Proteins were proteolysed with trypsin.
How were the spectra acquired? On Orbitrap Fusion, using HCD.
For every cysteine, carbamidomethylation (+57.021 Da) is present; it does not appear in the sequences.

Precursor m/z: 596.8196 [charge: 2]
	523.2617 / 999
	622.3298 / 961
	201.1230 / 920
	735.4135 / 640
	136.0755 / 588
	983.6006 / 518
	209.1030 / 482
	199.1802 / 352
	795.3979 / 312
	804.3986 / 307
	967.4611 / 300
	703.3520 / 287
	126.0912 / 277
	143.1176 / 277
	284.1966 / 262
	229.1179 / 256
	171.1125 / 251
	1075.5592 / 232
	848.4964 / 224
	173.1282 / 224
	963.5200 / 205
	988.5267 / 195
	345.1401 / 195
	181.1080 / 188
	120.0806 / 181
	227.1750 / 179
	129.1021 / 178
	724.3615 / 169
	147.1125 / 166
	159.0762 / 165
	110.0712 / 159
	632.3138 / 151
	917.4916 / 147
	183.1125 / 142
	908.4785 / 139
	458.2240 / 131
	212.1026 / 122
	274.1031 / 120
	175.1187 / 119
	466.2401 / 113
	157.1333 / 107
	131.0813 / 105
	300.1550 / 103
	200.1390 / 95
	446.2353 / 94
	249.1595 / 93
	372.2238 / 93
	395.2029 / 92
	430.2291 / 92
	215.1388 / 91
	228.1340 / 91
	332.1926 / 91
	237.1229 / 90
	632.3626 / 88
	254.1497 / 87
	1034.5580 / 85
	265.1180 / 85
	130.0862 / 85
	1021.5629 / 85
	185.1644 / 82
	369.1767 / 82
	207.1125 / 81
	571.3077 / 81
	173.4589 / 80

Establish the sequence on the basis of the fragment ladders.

The uncharged mass of the precursor at m/z 596.8196 (2+) is 1191.625 Da.

The y series goes from the C-terminus, and its starting value is water plus a proton (19.018):
y1 175.1187: +156.1009 = R
y3 395.2029: +220.0842 = possibly G + Y
y4 466.2401: +71.0372 = A
y5 523.2617: +57.0216 = G
y6 622.3298: +99.0681 = V
y7 735.4135: +113.0837 = L/I
y8 848.4964: +113.0829 = L/I
y9 963.5200: +115.0236 = D
y10 1034.5580: +71.0380 = A
From the last y ion to the intact peptide (MH+): 158.07 = possibly A + S, or G + T

Here is the b series, read from the N-terminus and starting from a proton (1.007):
b2 159.0762: +158.0689 = possibly A + S, or G + T
b 345.1401: +186.0639 = possibly W, or A + D, or E + G
b 458.2240: +113.0839 = L/I
b 571.3077: +113.0837 = L/I

Putting the steps together: [158.0689]ADLLVGA[220.0842]R. This is not a full sequence. L is written for L/I.

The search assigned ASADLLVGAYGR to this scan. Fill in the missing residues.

- AS: calculated 158.069, observed 158.0689
- YG: calculated 220.085, observed 220.0842
Whole peptide: calculated 1191.625 Da, measured 1191.625.

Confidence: confident
Peak assignments:
a2 131.0813
imm Y 136.0755
b2 159.0762
y1 175.1187
b3-H2O 212.1026
internal-VGA 228.1340
internal-SAD 274.1031
internal-ADL 300.1550
b4 345.1401
y3 395.2029
a5 430.2291
b5 458.2240
y4 466.2401
y5 523.2617
b6 571.3077
y6 622.3298
y7 735.4135
y8 848.4964
y9 963.5200
y10 1034.5580
Further peaks fit a co-eluting peptide: AVLLATGGFGASK (2+, m/z 596.34): y1 147.1125, b2 171.1125, b3 284.1966, y8 724.3615, y9 795.3979, y10 908.4785, y11 1021.5629